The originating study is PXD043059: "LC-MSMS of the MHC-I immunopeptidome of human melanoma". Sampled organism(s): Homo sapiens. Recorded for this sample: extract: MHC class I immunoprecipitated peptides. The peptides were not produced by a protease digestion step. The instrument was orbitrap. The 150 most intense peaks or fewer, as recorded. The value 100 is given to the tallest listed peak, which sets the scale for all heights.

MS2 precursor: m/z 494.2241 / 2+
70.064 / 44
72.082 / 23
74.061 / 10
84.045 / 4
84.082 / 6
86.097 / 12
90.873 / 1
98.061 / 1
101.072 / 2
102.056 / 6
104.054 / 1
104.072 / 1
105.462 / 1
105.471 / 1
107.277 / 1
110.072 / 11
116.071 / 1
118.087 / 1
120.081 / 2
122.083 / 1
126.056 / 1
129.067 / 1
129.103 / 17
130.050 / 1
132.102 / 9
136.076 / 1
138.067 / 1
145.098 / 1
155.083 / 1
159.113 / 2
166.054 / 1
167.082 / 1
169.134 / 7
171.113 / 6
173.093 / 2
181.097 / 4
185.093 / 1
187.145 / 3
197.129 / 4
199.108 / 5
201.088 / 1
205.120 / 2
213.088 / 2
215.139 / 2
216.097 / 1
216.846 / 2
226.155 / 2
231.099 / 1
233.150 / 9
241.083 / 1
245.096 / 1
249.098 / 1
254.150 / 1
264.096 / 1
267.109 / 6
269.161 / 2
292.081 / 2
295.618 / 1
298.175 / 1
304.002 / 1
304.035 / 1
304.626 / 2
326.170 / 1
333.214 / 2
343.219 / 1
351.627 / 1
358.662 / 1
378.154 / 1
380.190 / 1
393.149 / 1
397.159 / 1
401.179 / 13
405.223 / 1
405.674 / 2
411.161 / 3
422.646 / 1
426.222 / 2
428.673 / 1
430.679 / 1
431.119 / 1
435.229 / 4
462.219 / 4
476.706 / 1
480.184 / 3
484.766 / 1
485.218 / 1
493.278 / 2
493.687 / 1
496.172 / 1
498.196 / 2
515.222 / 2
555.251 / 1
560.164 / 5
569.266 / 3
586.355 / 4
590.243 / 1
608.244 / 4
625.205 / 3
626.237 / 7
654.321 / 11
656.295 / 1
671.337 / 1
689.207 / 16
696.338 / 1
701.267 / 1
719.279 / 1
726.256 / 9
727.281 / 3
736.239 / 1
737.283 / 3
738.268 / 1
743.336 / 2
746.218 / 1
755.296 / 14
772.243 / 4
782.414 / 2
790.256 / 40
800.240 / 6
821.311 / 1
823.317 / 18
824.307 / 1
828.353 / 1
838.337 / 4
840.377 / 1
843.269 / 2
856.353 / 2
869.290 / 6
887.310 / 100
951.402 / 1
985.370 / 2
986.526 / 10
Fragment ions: T immonium (74.06), E-H2O immonium (84.05), L/I immonium (86.10), Q immonium (101.07), E immonium (102.06), H immonium (110.07), y1 (132.10), y2-H2O (215.14), y2 (233.15), b2-H2O (249.10), b2 (267.11), b6-H2O^2+ (304.63), b7^2+ (378.15), b4-H2O (393.15), b4 (411.16), b8^2+ (428.67), b5-H2O (480.18), prec-H2O^2+ (485.22), b5 (498.20), b6-H2O (608.24), b7-H2O (737.28), b7-NH3 (738.27), b7 (755.30), a8 (828.35), b8-H2O (838.34), b8 (856.35)
Best hit: HEGSSQETI - confident, 98%
PTMs: none | Chemical formula: C39H62N12O18 | Calculated monoisotopic mass: 986.4305 Da | Mass error: +3.2 ppm | Bond coverage: 5 of 8 | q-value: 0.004 | Neutral mass: 986.434 Da | Residues whose order the peaks leave open: H1-E2, G3-S4, Q6-E7